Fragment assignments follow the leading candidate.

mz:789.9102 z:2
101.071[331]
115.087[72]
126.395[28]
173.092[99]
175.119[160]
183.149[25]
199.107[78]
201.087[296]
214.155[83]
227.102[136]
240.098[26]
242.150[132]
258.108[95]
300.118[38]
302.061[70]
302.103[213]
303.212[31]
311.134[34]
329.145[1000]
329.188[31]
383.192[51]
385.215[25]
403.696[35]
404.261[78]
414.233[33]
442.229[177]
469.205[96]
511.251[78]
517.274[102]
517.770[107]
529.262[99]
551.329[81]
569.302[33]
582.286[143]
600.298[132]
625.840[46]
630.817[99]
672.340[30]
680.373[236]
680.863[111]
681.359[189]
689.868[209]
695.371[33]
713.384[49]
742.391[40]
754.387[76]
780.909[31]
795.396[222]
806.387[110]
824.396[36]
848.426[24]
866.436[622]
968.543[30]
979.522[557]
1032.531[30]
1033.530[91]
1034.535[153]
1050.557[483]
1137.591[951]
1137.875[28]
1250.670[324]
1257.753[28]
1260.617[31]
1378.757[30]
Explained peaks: 175.119 [y1 +R] | 303.212 [y2 +K] | 404.261 [y3 +T] | 551.329 [y4 +F] | 680.373 [y5 +E] | 795.396 [y6 +D] | 866.436 [y7 +A] | 979.522 [y8 +L] | 1050.557 [y9 +A] | 1137.591 [y10 +S] | 569.302 [y10²⁺] | 1250.670 [y11 +L] | 625.840 [y11²⁺] | 689.868 [y12²⁺ +Q] | 754.387 [y13²⁺ +E] | 201.087 [b2 +AE] | 329.145 [b3 +Q] | 442.229 [b4 +L] | 529.262 [b5 +S] | 600.298 [b6 +A] | 713.384 [b7 +L] | 848.426 [y7-H2O] | 1033.530 [y9-NH3] | 517.274 [y9-NH3²⁺] | 680.863 [y12-H2O²⁺] | 681.359 [y12-NH3²⁺] | 311.134 [b3-H2O] | 511.251 [b5-H2O] | 582.286 [b6-H2O] | 695.371 [b7-H2O] | 173.092 [a2] | 414.233 [a4] | 780.909 [precursor-H2O²⁺] | 214.155 [internal QL-CO] | 240.098 [internal EQ-H2O] | 242.150 [internal QL] | 258.108 [internal EQ] | 101.071 [Imm-Q]
Leading candidate: AEQLSALADEFTKR [very high]
PTMs: none
Elemental formula: C68H111N19O24
Bond coverage: 13 of 13
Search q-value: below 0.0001
Source protein: Succinate-semialdehyde dehydrogenase (BSQ49_09755, A0A3Q8CAE4)
Location: 48-61
Taxon: Liquorilactobacillus hordei

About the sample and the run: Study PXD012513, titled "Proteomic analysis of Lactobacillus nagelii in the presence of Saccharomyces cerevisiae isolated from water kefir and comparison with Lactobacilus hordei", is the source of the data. Experimental condition: organism: Liquorilactobacillus hordei; strain: TMW 1.1822; material: whole culture cells; treatment: none (single culture); time: 10 hour; medium: water kefir medium. Digest: trypsin. Recorded with HCD fragmentation (instrument: Q Exactive HF).